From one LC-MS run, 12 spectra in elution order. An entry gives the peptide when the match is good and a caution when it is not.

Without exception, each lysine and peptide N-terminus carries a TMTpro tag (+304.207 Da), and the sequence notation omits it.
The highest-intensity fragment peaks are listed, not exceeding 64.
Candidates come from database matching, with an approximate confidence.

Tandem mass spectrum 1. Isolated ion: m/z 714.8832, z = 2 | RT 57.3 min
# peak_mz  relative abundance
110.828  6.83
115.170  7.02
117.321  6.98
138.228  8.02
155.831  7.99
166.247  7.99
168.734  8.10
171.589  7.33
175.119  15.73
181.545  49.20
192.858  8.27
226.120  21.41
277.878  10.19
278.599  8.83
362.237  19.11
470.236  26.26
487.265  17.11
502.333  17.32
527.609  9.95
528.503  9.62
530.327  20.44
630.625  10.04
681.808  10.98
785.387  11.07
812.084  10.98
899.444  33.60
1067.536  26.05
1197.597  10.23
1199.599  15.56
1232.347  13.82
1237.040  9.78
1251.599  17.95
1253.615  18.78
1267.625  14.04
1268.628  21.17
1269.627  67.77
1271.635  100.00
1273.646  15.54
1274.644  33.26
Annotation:
m/z 175.119: y1
m/z 487.265: y4
m/z 899.444: y8
m/z 1067.536: y10
m/z 362.237: b1
m/z 530.327: b3
m/z 470.236: y4-NH3
m/z 502.333: a3
Interpretation: GPAPSPMPQSR (0.90)

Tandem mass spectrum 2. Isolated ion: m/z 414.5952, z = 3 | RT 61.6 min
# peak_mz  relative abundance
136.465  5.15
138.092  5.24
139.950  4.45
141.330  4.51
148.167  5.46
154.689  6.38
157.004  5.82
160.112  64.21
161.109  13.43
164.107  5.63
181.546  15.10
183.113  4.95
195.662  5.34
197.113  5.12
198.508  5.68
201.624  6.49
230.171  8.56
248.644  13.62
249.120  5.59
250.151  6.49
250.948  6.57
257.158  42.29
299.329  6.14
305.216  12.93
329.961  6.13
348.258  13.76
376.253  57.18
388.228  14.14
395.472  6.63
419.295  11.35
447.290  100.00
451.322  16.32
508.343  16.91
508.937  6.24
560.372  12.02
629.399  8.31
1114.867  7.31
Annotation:
m/z 451.322: y1
m/z 508.343: y2
m/z 376.253: b1
m/z 447.290: b2
m/z 560.372: b3
m/z 629.399: b4-H2O
m/z 348.258: a1
m/z 419.295: a2
m/z 305.216: tag ion
Interpretation: AAISSGK (0.95)

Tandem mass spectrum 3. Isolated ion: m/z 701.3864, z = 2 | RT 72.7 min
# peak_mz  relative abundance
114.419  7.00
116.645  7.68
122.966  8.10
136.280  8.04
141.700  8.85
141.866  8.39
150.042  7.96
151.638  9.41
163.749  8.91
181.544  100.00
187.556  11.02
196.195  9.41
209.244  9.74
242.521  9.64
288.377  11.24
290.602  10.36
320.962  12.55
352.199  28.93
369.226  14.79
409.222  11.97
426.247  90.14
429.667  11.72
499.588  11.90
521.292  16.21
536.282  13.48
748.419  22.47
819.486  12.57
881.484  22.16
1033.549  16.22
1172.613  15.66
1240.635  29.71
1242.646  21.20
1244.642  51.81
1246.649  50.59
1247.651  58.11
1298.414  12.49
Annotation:
m/z 369.226: y3
m/z 426.247: y4
m/z 881.484: y8
m/z 521.292: b2
m/z 748.419: b4
m/z 1033.549: b7
m/z 352.199: y3-NH3
m/z 409.222: y4-NH3
Interpretation: SEINVEGPPR (0.90)

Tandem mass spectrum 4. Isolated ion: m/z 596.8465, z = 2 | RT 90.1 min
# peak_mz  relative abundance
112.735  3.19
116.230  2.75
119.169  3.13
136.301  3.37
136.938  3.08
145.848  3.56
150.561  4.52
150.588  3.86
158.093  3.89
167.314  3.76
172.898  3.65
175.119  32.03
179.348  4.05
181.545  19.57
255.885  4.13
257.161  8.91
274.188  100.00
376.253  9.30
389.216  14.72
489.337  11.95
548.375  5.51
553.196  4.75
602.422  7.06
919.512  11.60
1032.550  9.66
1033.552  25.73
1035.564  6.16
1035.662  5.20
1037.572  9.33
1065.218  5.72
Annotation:
m/z 175.119: y1
m/z 274.188: y2
m/z 389.216: y3
m/z 376.253: b1
m/z 489.337: b2
m/z 602.422: b3
m/z 919.512: b6
m/z 158.093: y1-NH3
m/z 257.161: y2-NH3
Interpretation: ALISDDVR (0.99)

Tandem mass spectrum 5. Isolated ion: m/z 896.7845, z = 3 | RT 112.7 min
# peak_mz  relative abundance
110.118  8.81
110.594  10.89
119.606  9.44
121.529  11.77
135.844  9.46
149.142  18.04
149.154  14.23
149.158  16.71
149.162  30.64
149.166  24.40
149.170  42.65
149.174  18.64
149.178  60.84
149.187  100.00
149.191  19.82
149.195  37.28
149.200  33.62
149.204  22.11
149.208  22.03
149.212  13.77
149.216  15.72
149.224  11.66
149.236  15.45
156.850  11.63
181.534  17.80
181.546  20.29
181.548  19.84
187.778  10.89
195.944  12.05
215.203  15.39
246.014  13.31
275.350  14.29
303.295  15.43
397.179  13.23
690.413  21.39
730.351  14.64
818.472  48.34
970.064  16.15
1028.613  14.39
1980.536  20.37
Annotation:
m/z 730.351: y7
m/z 690.413: b4
m/z 818.472: b5
m/z 1028.613: b7
Interpretation: ALSNQPIVTVSADDQDDTANGPR (0.60)

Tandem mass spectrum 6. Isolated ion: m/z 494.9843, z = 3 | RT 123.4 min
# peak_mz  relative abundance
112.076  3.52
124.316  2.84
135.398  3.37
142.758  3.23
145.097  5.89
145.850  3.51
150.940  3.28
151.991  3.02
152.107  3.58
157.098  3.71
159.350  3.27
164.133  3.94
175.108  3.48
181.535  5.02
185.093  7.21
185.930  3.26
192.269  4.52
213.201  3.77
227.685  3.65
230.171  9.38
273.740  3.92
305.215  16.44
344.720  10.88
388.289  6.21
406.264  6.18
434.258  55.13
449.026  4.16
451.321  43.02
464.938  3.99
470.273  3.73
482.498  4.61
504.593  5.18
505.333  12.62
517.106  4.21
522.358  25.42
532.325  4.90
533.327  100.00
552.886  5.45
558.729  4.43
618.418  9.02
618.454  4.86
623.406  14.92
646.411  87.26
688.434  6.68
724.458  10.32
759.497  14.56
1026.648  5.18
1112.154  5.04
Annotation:
m/z 451.321: y1
m/z 522.358: y2
m/z 623.406: y3
m/z 724.458: y4
m/z 434.258: b1
m/z 533.327: b2
m/z 646.411: b3
m/z 759.497: b4
m/z 406.264: a1
m/z 505.333: a2
m/z 618.418: a3
m/z 305.215: tag ion
Interpretation: EVLLTTAK (0.99)

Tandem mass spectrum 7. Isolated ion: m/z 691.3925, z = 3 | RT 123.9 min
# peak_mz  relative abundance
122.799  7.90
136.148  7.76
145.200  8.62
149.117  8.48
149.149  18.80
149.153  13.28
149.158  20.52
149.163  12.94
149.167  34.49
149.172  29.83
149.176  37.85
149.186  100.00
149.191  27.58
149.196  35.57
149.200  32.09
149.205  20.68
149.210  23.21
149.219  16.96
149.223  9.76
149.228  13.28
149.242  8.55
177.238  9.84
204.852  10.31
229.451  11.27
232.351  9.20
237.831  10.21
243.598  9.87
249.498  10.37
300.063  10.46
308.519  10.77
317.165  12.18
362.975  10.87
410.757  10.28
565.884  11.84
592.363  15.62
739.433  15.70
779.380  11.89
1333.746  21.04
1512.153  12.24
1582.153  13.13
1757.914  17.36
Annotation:
m/z 1333.746: y9
m/z 592.363: b3
m/z 739.433: b4
Interpretation: SSLFPQGLEDSKR (0.60)

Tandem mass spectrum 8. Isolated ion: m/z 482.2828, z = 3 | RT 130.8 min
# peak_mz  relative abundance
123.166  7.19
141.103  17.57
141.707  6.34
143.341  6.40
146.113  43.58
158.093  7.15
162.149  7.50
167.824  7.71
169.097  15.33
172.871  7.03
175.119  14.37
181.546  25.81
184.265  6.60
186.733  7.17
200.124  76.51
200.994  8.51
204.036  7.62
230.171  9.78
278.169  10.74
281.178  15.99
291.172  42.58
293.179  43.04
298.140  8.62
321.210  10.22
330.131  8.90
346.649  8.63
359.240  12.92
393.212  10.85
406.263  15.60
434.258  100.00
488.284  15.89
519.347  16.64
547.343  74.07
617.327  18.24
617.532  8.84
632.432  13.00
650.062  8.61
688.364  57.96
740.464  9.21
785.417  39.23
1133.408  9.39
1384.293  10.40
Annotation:
m/z 175.119: y1
m/z 359.240: y3
m/z 488.284: y4
m/z 617.327: y5
m/z 688.364: y6
m/z 785.417: y7
m/z 393.212: y7 2+
m/z 434.258: b1
m/z 547.343: b2
m/z 158.093: y1-NH3
m/z 406.263: a1
m/z 519.347: a2
m/z 632.432: a3
m/z 141.103: int(PA-CO)
m/z 169.097: int(PA)
m/z 298.140: int(PAE)
m/z 330.131: int(AEE)
Interpretation: ELIPAEEALR (0.99)

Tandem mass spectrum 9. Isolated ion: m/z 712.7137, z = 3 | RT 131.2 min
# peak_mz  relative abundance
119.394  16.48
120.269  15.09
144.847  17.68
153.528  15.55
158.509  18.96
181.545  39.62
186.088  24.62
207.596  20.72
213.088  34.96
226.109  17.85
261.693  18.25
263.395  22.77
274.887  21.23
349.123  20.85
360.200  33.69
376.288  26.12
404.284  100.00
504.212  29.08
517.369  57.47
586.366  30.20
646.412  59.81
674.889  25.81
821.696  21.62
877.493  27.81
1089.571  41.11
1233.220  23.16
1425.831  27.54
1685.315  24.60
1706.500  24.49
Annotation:
m/z 360.200: y3
m/z 586.366: y5
m/z 877.493: y7
m/z 1089.571: y9
m/z 404.284: b1
m/z 517.369: b2
m/z 646.412: b3
m/z 376.288: a1
m/z 186.088: int(GQ)
m/z 213.088: int(DP)
m/z 504.212: int(PDYQ)
Interpretation: VIEGQTDPDYQLLGQR (0.90)

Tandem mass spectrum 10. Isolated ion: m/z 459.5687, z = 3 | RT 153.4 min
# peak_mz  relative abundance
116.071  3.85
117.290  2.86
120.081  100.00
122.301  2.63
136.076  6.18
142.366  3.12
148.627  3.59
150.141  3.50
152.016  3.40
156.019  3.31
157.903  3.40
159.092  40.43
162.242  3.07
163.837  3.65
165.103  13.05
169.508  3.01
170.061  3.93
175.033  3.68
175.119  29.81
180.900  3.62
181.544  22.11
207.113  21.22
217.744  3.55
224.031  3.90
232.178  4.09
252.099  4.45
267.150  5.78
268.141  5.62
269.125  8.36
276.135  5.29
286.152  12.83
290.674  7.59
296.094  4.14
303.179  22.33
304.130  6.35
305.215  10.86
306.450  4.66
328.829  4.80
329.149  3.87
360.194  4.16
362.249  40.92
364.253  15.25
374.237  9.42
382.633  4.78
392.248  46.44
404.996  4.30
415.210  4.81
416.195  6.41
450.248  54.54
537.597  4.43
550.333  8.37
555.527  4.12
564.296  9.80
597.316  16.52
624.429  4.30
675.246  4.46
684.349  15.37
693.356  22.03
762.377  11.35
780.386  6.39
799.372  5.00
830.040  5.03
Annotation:
m/z 175.119: y1
m/z 303.179: y2
m/z 450.248: y3
m/z 597.316: y4
m/z 684.349: y5
m/z 799.372: y6
m/z 392.248: b1
m/z 693.356: b3
m/z 780.386: b4
m/z 286.152: y2-NH3
m/z 762.377: b4-H2O
m/z 364.253: a1
m/z 550.333: a2
m/z 276.135: int(FQ)
m/z 120.081: imm F
m/z 159.092: imm W
m/z 305.215: tag ion
Interpretation: SWDSFFQR (0.99)

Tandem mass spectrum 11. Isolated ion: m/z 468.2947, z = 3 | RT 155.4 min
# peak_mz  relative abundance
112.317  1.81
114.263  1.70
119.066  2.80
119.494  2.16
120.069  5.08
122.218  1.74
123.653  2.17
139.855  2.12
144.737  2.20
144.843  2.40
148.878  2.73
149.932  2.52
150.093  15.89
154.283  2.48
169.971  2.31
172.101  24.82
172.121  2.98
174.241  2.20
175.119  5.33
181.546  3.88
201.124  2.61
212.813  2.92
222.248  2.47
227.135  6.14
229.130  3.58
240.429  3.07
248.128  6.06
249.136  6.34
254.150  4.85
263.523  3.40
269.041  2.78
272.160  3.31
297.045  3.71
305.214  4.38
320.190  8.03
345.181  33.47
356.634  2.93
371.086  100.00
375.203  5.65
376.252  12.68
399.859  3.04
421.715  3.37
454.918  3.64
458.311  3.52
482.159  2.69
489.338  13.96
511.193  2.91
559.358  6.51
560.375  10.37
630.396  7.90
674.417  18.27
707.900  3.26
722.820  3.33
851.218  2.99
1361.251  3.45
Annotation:
m/z 175.119: y1
m/z 458.311: y4
m/z 559.358: y5
m/z 630.396: y6
m/z 376.252: b1
m/z 489.338: b2
m/z 560.375: b3
m/z 674.417: b4
m/z 229.130: y2-NH3
m/z 254.150: int(VAT-H2O)
m/z 272.160: int(VAT)
m/z 305.214: tag ion
Interpretation: ALANVATVLAR (0.99)

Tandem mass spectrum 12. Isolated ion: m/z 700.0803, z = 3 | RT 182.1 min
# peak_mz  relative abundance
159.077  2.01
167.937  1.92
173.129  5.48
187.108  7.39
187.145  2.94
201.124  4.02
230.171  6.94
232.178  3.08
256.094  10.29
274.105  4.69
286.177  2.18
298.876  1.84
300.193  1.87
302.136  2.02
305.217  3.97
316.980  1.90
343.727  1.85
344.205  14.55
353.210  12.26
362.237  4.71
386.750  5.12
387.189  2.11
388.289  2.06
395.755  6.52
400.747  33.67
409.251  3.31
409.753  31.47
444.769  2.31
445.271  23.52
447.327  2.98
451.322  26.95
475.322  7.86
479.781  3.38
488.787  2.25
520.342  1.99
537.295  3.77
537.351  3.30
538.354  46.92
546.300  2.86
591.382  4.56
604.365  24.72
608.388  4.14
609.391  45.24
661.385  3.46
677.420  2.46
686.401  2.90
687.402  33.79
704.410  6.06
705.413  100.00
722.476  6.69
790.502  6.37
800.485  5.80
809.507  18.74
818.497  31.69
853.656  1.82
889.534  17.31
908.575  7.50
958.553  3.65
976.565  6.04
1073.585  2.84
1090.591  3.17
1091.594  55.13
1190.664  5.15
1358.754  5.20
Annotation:
m/z 451.322: y1
m/z 538.354: y2
m/z 609.391: y3
m/z 722.476: y4
m/z 809.507: y5
m/z 908.575: y6
m/z 362.237: b1
m/z 475.322: b2
m/z 604.365: b3
m/z 705.413: b4
m/z 818.497: b5
m/z 889.534: b6
m/z 976.565: b7
m/z 1091.594: b8
m/z 1190.664: b9
m/z 520.342: y2-H2O
m/z 591.382: y3-H2O
m/z 687.402: b4-H2O
m/z 800.485: b5-H2O
m/z 958.553: b7-H2O
m/z 1073.585: b8-H2O
m/z 1358.754: b11-H2O
m/z 447.327: a2
m/z 677.420: a4
m/z 790.502: a5
m/z 159.077: int(AS)
m/z 173.129: int(SL-CO)
m/z 187.108: int(VS)
m/z 201.124: int(SL)
m/z 256.094: int(ASD-H2O)
m/z 274.105: int(ASD)
m/z 286.177: int(TIA)
m/z 300.193: int(VSL)
m/z 302.136: int(SDV)
m/z 387.189: int(IASD)
m/z 305.217: tag ion
Interpretation: GLETIASDVVSLASK (0.99)

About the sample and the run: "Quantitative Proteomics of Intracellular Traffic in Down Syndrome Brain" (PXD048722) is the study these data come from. Source species: Mus musculus. The study asks whether chronic fluoxetine treatment in young adulthood changes the synaptic proteome of the cerebral cortex in the Ts65Dn Down syndrome mouse model compared with euploid littermates. Male trisomic and euploid mice received fluoxetine or water from 28 to 88 days of age (4 per group), and synaptic fractions were compared by multiplexed quantitative proteomics. Cortex synaptic (Triton-insoluble) fraction; urea/thiourea extraction, barocycler trypsin digestion, TMTpro 16plex labelling, high-pH reversed-phase fractionation with concatenation; nanoLC C18 on Orbitrap Eclipse with FAIMS (CV -45/-60/-75), HCD MS2. Sample details: strain: Ts65Dn x B6C3F1 offspring; material: cerebral cortex synaptic fraction; extract: Triton-insoluble synaptic fraction. Protease for the digest: trypsin.